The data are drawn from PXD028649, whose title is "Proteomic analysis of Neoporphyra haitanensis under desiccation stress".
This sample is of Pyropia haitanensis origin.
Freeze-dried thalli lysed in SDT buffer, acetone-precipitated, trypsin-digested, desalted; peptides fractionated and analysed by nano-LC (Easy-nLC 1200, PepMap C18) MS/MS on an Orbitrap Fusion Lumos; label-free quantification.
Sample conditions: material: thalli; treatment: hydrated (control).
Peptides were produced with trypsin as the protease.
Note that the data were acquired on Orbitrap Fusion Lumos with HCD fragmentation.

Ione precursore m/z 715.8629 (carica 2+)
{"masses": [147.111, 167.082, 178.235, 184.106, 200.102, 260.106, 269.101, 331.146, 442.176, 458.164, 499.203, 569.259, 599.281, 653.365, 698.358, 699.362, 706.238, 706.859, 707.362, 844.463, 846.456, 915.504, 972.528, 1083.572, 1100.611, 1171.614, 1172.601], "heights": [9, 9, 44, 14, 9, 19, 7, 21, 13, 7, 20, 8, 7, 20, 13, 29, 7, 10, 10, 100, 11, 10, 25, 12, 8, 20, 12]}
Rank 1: QMAQGAPPVSSMVK
Confidence: fairly confident
Close rivals: none found
Modifications: none; Formula: C60H103N17O19S2; Theoretical neutral mass: 1429.7058 Da; Bonds covered: 6 of 13; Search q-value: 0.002; Precursor neutral mass: 1429.711 Da; Order taken from the database: Q1-M2, P7-V13
Peak labels:
y1 147.111
int AQ 200.102
b2 260.106
b3 331.146
b4-NH3 442.176
b5-NH3 499.203
b6-H2O 569.259
p-H2O 2+ 706.859
p-H2O 2+ M+1 707.362
y8 844.463
y9 915.504
y10 972.528
y12 1171.614